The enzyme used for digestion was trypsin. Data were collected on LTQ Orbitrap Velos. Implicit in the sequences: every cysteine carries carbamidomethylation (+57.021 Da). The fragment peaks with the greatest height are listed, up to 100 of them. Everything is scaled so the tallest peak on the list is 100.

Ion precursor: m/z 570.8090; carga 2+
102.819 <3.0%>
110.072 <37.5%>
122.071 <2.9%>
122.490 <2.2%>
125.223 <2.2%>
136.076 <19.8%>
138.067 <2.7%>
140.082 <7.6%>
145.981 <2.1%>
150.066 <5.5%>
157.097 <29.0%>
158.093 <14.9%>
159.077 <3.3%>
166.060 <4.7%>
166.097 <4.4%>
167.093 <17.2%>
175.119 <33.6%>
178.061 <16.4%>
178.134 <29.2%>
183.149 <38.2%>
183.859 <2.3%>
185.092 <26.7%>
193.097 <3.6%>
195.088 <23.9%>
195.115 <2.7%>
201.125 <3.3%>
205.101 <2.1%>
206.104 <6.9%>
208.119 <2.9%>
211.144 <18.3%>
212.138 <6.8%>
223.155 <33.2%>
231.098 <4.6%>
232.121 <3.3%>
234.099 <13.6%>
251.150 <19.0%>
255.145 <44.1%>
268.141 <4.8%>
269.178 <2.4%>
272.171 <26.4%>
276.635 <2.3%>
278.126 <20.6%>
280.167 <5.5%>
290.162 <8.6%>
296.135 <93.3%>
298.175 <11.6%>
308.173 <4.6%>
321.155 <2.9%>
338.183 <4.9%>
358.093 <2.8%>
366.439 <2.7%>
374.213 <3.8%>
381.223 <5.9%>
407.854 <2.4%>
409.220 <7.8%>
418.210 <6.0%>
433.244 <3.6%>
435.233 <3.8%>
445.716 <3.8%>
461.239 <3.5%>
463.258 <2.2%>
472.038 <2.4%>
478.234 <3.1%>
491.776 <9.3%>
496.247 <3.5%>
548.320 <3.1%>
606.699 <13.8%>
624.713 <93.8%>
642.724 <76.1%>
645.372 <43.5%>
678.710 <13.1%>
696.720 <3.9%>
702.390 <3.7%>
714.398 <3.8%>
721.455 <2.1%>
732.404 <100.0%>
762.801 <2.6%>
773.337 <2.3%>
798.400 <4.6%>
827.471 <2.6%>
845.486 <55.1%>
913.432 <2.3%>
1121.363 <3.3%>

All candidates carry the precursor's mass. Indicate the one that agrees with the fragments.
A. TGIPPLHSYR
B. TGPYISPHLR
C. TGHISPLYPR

Which one? C, TGHISPLYPR. The counts of b and y ions that match are 5 for A, 3 for B and 12 for C.

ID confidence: 99%
Labelled peaks:
| m/z | ion |
|---|---|
| 110.072 | immonium H |
| 136.076 | immonium Y |
| 157.097 | internal-SP-CO |
| 158.093 | y1-NH3 |
| 159.077 | b2 |
| 167.093 | internal-GH-CO |
| 175.119 | y1 |
| 183.149 | internal-PL-CO |
| 185.092 | internal-SP |
| 195.088 | internal-GH |
| 201.125 | internal-IS |
| 211.144 | internal-PL |
| 223.155 | internal-HI-CO |
| 251.150 | internal-HI |
| 255.145 | y2-NH3 |
| 268.141 | a3 |
| 272.171 | y2 |
| 278.126 | b3-H2O |
| 280.167 | internal-ISP-H2O |
| 296.135 | b3 |
| 298.175 | internal-ISP |
| 308.173 | internal-GHI |
| 338.183 | internal-HIS |
| 381.223 | a4 |
| 409.220 | b4 |
| 418.210 | y3-NH3 |
| 435.233 | y3 |
| 461.239 | internal-SPLY |
| 478.234 | b5-H2O |
| 491.776 | y8++ |
| 496.247 | b5 |
| 548.320 | y4 |
| 645.372 | y5 |
| 714.398 | y6-H2O |
| 732.404 | y6 |
| 827.471 | y7-H2O |
| 845.486 | y7 |